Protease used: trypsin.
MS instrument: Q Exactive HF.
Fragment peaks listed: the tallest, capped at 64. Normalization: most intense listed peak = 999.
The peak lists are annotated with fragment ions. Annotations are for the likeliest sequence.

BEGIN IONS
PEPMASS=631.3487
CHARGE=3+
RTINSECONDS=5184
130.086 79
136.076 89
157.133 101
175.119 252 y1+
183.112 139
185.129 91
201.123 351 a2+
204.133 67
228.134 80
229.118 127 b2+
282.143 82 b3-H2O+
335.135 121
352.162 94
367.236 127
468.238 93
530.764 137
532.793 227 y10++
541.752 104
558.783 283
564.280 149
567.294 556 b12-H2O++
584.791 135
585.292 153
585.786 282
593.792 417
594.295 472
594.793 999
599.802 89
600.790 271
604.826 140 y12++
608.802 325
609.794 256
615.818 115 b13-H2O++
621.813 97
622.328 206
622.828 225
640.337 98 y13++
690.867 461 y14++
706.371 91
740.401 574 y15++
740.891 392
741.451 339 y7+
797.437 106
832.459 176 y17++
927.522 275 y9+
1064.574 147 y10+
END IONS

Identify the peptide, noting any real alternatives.
  EVAIVTAGSHGEPLAALTR [confident]